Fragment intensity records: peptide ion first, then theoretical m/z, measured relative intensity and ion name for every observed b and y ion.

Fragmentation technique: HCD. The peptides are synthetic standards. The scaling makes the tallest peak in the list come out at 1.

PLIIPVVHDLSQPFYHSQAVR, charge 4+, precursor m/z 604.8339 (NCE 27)
```text
- m/z = 175.119 | rel = 0.052 | annotation = y1
- m/z = 211.144 | rel = 0.474 | annotation = b2
- m/z = 324.228 | rel = 0.224 | annotation = b3
- m/z = 349.191 | rel = 0.078 | annotation = y6(2+)
- m/z = 430.722 | rel = 0.044 | annotation = y7(2+)
- m/z = 437.312 | rel = 0.095 | annotation = b4
- m/z = 473.283 | rel = 0.036 | annotation = y4
- m/z = 492.797 | rel = 0.031 | annotation = b9(2+)
- m/z = 552.783 | rel = 0.203 | annotation = y9(2+)
- m/z = 560.315 | rel = 0.134 | annotation = y5
- m/z = 562.278 | rel = 0.189 | annotation = y14(3+)
- m/z = 595.301 | rel = 0.116 | annotation = y15(3+)
- m/z = 633.433 | rel = 0.034 | annotation = b6
- m/z = 656.885 | rel = 0.029 | annotation = b12(2+)
- m/z = 660.328 | rel = 0.038 | annotation = y11(2+)
- m/z = 660.674 | rel = 1.000 | annotation = y17(3+)
- m/z = 697.374 | rel = 0.157 | annotation = y6
- m/z = 698.369 | rel = 0.274 | annotation = y18(3+)
- m/z = 716.870 | rel = 0.043 | annotation = y12(2+)
- m/z = 732.502 | rel = 0.022 | annotation = b7
- m/z = 736.064 | rel = 0.113 | annotation = y19(3+)
- m/z = 773.758 | rel = 0.083 | annotation = y20(3+)
- m/z = 774.384 | rel = 0.138 | annotation = y13(2+)
- m/z = 842.913 | rel = 0.216 | annotation = y14(2+)
- m/z = 860.437 | rel = 0.092 | annotation = y7
- m/z = 892.447 | rel = 0.091 | annotation = y15(2+)
- m/z = 990.508 | rel = 0.298 | annotation = y17(2+)
- m/z = 1104.558 | rel = 0.109 | annotation = y9
```

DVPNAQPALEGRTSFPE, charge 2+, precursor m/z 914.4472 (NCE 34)
```text
- m/z = 148.060 | rel = 0.034 | annotation = y1
- m/z = 215.103 | rel = 0.026 | annotation = b2
- m/z = 245.113 | rel = 0.406 | annotation = y2
- m/z = 312.155 | rel = 0.023 | annotation = b3
- m/z = 392.182 | rel = 0.035 | annotation = y3
- m/z = 497.235 | rel = 0.054 | annotation = b5
- m/z = 602.304 | rel = 0.025 | annotation = y11(2+)
- m/z = 625.294 | rel = 0.021 | annotation = b6
- m/z = 736.362 | rel = 0.019 | annotation = y6
- m/z = 793.384 | rel = 0.171 | annotation = y7
- m/z = 807.400 | rel = 0.031 | annotation = y15(2+)
- m/z = 922.427 | rel = 0.116 | annotation = y8
- m/z = 1035.510 | rel = 0.075 | annotation = y9
- m/z = 1106.548 | rel = 0.059 | annotation = y10
- m/z = 1203.600 | rel = 1.000 | annotation = y11
- m/z = 1331.659 | rel = 0.057 | annotation = y12
- m/z = 1402.696 | rel = 0.055 | annotation = y13
```

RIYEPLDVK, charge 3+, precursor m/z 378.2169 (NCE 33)
```text
- m/z = 147.113 | rel = 0.870 | annotation = y1
- m/z = 217.132 | rel = 0.030 | annotation = b3(2+)
- m/z = 246.181 | rel = 0.663 | annotation = y2
- m/z = 270.192 | rel = 0.668 | annotation = b2
- m/z = 286.176 | rel = 0.088 | annotation = y5(2+)
- m/z = 361.208 | rel = 0.269 | annotation = y3
- m/z = 433.256 | rel = 1.000 | annotation = b3
- m/z = 474.292 | rel = 0.195 | annotation = y4
- m/z = 562.298 | rel = 0.518 | annotation = b4
- m/z = 571.345 | rel = 0.358 | annotation = y5
```

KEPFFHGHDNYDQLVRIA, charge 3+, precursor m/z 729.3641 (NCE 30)
```text
- m/z = 258.145 | rel = 0.182 | annotation = b2
- m/z = 359.240 | rel = 0.068 | annotation = y3
- m/z = 458.309 | rel = 0.092 | annotation = y4
- m/z = 571.393 | rel = 0.104 | annotation = y5
- m/z = 699.451 | rel = 0.219 | annotation = y6
- m/z = 700.849 | rel = 0.072 | annotation = y12(2+)
- m/z = 769.379 | rel = 0.167 | annotation = y13(2+)
- m/z = 814.478 | rel = 0.150 | annotation = y7
- m/z = 842.913 | rel = 0.197 | annotation = y14(2+)
- m/z = 843.415 | rel = 0.175 | annotation = b7
- m/z = 916.447 | rel = 0.132 | annotation = y15(2+)
- m/z = 964.974 | rel = 1.000 | annotation = y16(2+)
- m/z = 977.541 | rel = 0.071 | annotation = y8
- m/z = 1029.495 | rel = 0.217 | annotation = y17(2+)
- m/z = 1091.584 | rel = 0.128 | annotation = y9
- m/z = 1206.611 | rel = 0.074 | annotation = y10
```

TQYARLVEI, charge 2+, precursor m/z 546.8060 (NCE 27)
```text
- m/z = 132.102 | rel = 0.165 | annotation = y1
- m/z = 230.114 | rel = 0.482 | annotation = b2
- m/z = 261.145 | rel = 0.040 | annotation = y2
- m/z = 310.661 | rel = 0.018 | annotation = b5(2+)
- m/z = 360.213 | rel = 0.012 | annotation = y3
- m/z = 367.203 | rel = 0.051 | annotation = b6(2+)
- m/z = 393.177 | rel = 0.031 | annotation = b3
- m/z = 416.737 | rel = 0.038 | annotation = b7(2+)
- m/z = 481.259 | rel = 0.067 | annotation = b8(2+)
- m/z = 620.315 | rel = 0.038 | annotation = b5
- m/z = 629.398 | rel = 0.044 | annotation = y5
- m/z = 700.435 | rel = 0.163 | annotation = y6
- m/z = 733.399 | rel = 0.125 | annotation = b6
- m/z = 832.468 | rel = 0.305 | annotation = b7
- m/z = 863.499 | rel = 1.000 | annotation = y7
- m/z = 961.510 | rel = 0.191 | annotation = b8
- m/z = 991.557 | rel = 0.015 | annotation = y8
```

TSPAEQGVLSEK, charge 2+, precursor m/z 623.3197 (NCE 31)
```text
- m/z = 147.113 | rel = 0.039 | annotation = y1
- m/z = 189.087 | rel = 0.073 | annotation = b2
- m/z = 276.155 | rel = 0.016 | annotation = y2
- m/z = 363.187 | rel = 0.042 | annotation = y3
- m/z = 476.271 | rel = 0.027 | annotation = y4
- m/z = 529.280 | rel = 1.000 | annotation = y10(2+)
- m/z = 572.796 | rel = 0.039 | annotation = y11(2+)
- m/z = 575.340 | rel = 0.008 | annotation = y5
- m/z = 632.361 | rel = 0.061 | annotation = y6
- m/z = 760.420 | rel = 0.049 | annotation = y7
- m/z = 889.463 | rel = 0.127 | annotation = y8
- m/z = 960.500 | rel = 0.094 | annotation = y9
- m/z = 1057.552 | rel = 0.152 | annotation = y10
```

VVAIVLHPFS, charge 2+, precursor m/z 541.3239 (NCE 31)
```text
- m/z = 106.050 | rel = 0.007 | annotation = y1
- m/z = 199.144 | rel = 1.000 | annotation = b2
- m/z = 253.118 | rel = 0.022 | annotation = y2
- m/z = 270.181 | rel = 0.438 | annotation = b3
- m/z = 350.171 | rel = 0.301 | annotation = y3
- m/z = 383.265 | rel = 0.133 | annotation = b4
- m/z = 406.737 | rel = 0.029 | annotation = y7(2+)
- m/z = 482.334 | rel = 0.028 | annotation = b5
- m/z = 487.230 | rel = 0.249 | annotation = y4
- m/z = 595.418 | rel = 0.020 | annotation = b6
- m/z = 600.314 | rel = 0.201 | annotation = y5
- m/z = 699.382 | rel = 0.383 | annotation = y6
- m/z = 812.466 | rel = 0.245 | annotation = y7
- m/z = 883.504 | rel = 0.956 | annotation = y8
- m/z = 982.572 | rel = 0.085 | annotation = y9
```

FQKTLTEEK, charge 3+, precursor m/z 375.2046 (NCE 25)
```text
- m/z = 147.113 | rel = 0.243 | annotation = y1
- m/z = 202.618 | rel = 0.010 | annotation = b3(2+)
- m/z = 203.103 | rel = 0.044 | annotation = y3(2+)
- m/z = 253.142 | rel = 0.051 | annotation = b4(2+)
- m/z = 253.626 | rel = 0.111 | annotation = y4(2+)
- m/z = 276.134 | rel = 0.225 | annotation = b2
- m/z = 276.155 | rel = 0.457 | annotation = y2
- m/z = 309.684 | rel = 0.017 | annotation = b5(2+)
- m/z = 310.169 | rel = 0.015 | annotation = y5(2+)
- m/z = 360.208 | rel = 0.026 | annotation = b6(2+)
- m/z = 404.229 | rel = 0.089 | annotation = b3
- m/z = 405.198 | rel = 0.227 | annotation = y3
- m/z = 424.740 | rel = 0.402 | annotation = y7(2+)
- m/z = 488.769 | rel = 0.167 | annotation = y8(2+)
- m/z = 505.277 | rel = 0.226 | annotation = b4
- m/z = 506.246 | rel = 1.000 | annotation = y4
- m/z = 618.361 | rel = 0.043 | annotation = b5
- m/z = 619.330 | rel = 0.245 | annotation = y5
- m/z = 719.409 | rel = 0.012 | annotation = b6
- m/z = 720.377 | rel = 0.434 | annotation = y6
- m/z = 848.451 | rel = 0.019 | annotation = b7
- m/z = 848.472 | rel = 0.019 | annotation = y7
- m/z = 976.531 | rel = 0.009 | annotation = y8
```

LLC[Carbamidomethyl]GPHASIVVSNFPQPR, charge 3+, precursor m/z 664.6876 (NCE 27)
```text
- m/z = 175.119 | rel = 0.020 | annotation = y1
- m/z = 227.175 | rel = 0.090 | annotation = b2
- m/z = 249.145 | rel = 0.111 | annotation = y4(2+)
- m/z = 272.172 | rel = 0.131 | annotation = y2
- m/z = 322.679 | rel = 0.050 | annotation = y5(2+)
- m/z = 379.701 | rel = 0.011 | annotation = y6(2+)
- m/z = 387.206 | rel = 0.021 | annotation = b3
- m/z = 400.230 | rel = 0.045 | annotation = y3
- m/z = 418.708 | rel = 0.039 | annotation = b8(2+)
- m/z = 423.217 | rel = 0.019 | annotation = y7(2+)
- m/z = 472.751 | rel = 0.019 | annotation = y8(2+)
- m/z = 475.250 | rel = 0.082 | annotation = b9(2+)
- m/z = 497.283 | rel = 1.000 | annotation = y4
- m/z = 524.784 | rel = 0.139 | annotation = b10(2+)
- m/z = 574.318 | rel = 0.071 | annotation = b11(2+)
- m/z = 617.834 | rel = 0.030 | annotation = b12(2+)
- m/z = 644.352 | rel = 0.271 | annotation = y5
- m/z = 674.856 | rel = 0.040 | annotation = b13(2+)
- m/z = 678.339 | rel = 0.015 | annotation = b6
- m/z = 748.390 | rel = 0.100 | annotation = b14(2+)
- m/z = 749.376 | rel = 0.070 | annotation = b7
- m/z = 758.394 | rel = 0.251 | annotation = y6
- m/z = 803.428 | rel = 0.038 | annotation = y15(2+)
- m/z = 836.408 | rel = 0.086 | annotation = b8
- m/z = 845.426 | rel = 0.519 | annotation = y7
- m/z = 883.444 | rel = 0.160 | annotation = y16(2+)
- m/z = 939.986 | rel = 0.028 | annotation = y17(2+)
- m/z = 944.495 | rel = 0.220 | annotation = y8
- m/z = 949.492 | rel = 0.237 | annotation = b9
- m/z = 1043.563 | rel = 0.035 | annotation = y9
- m/z = 1048.561 | rel = 0.406 | annotation = b10
- m/z = 1147.629 | rel = 0.121 | annotation = b11
- m/z = 1234.661 | rel = 0.020 | annotation = b12
- m/z = 1348.704 | rel = 0.039 | annotation = b13
- m/z = 1495.773 | rel = 0.016 | annotation = b14
```

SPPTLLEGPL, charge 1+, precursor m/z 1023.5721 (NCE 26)
```text
- m/z = 185.092 | rel = 0.043 | annotation = b2
- m/z = 229.155 | rel = 0.038 | annotation = y2
- m/z = 282.145 | rel = 0.017 | annotation = b3
- m/z = 286.176 | rel = 0.051 | annotation = y3
- m/z = 383.193 | rel = 0.073 | annotation = b4
- m/z = 415.219 | rel = 0.028 | annotation = y4
- m/z = 496.277 | rel = 0.301 | annotation = b5
- m/z = 528.303 | rel = 0.114 | annotation = y5
- m/z = 609.361 | rel = 0.720 | annotation = b6
- m/z = 641.387 | rel = 0.074 | annotation = y6
- m/z = 738.403 | rel = 1.000 | annotation = b7
- m/z = 742.435 | rel = 0.004 | annotation = y7
- m/z = 795.425 | rel = 0.734 | annotation = b8
- m/z = 839.487 | rel = 0.176 | annotation = y8
- m/z = 892.477 | rel = 0.044 | annotation = b9
- m/z = 936.540 | rel = 0.107 | annotation = y9
```

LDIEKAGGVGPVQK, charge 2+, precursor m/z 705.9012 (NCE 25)
```text
- m/z = 147.113 | rel = 0.195 | annotation = y1
- m/z = 229.118 | rel = 0.076 | annotation = b2
- m/z = 275.171 | rel = 0.192 | annotation = y2
- m/z = 342.202 | rel = 0.084 | annotation = b3
- m/z = 470.782 | rel = 0.231 | annotation = y10(2+)
- m/z = 471.245 | rel = 0.263 | annotation = b4
- m/z = 528.314 | rel = 0.332 | annotation = y5
- m/z = 535.304 | rel = 0.166 | annotation = y11(2+)
- m/z = 591.846 | rel = 0.913 | annotation = y12(2+)
- m/z = 599.340 | rel = 0.211 | annotation = b5
- m/z = 632.848 | rel = 0.049 | annotation = b13(2+)
- m/z = 649.359 | rel = 0.214 | annotation = y13(2+)
- m/z = 670.377 | rel = 0.370 | annotation = b6
- m/z = 684.404 | rel = 0.163 | annotation = y7
- m/z = 727.398 | rel = 0.055 | annotation = b7
- m/z = 741.425 | rel = 0.666 | annotation = y8
- m/z = 812.462 | rel = 1.000 | annotation = y9
- m/z = 883.488 | rel = 0.354 | annotation = b9
- m/z = 940.557 | rel = 0.526 | annotation = y10
- m/z = 1069.600 | rel = 0.198 | annotation = y11
- m/z = 1136.631 | rel = 0.356 | annotation = b12
- m/z = 1182.684 | rel = 0.050 | annotation = y12
- m/z = 1264.690 | rel = 0.081 | annotation = b13
```

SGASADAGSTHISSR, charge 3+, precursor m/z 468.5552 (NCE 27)
```text
- m/z = 145.061 | rel = 0.424 | annotation = b2
- m/z = 175.119 | rel = 0.029 | annotation = y1
- m/z = 216.098 | rel = 0.288 | annotation = b3
- m/z = 300.167 | rel = 0.036 | annotation = y5(2+)
- m/z = 303.130 | rel = 0.060 | annotation = b4
- m/z = 349.183 | rel = 0.163 | annotation = y3
- m/z = 350.690 | rel = 0.027 | annotation = y6(2+)
- m/z = 394.206 | rel = 0.034 | annotation = y7(2+)
- m/z = 422.717 | rel = 0.195 | annotation = y8(2+)
- m/z = 458.236 | rel = 0.360 | annotation = y9(2+)
- m/z = 462.267 | rel = 0.098 | annotation = y4
- m/z = 515.749 | rel = 0.584 | annotation = y10(2+)
- m/z = 551.268 | rel = 0.642 | annotation = y11(2+)
- m/z = 594.784 | rel = 1.000 | annotation = y12(2+)
- m/z = 599.326 | rel = 0.108 | annotation = y5
- m/z = 630.302 | rel = 0.298 | annotation = y13(2+)
- m/z = 658.813 | rel = 0.113 | annotation = y14(2+)
- m/z = 700.374 | rel = 0.058 | annotation = y6
- m/z = 787.406 | rel = 0.058 | annotation = y7
- m/z = 844.427 | rel = 0.163 | annotation = y8
- m/z = 915.464 | rel = 0.044 | annotation = y9
- m/z = 1030.491 | rel = 0.048 | annotation = y10
```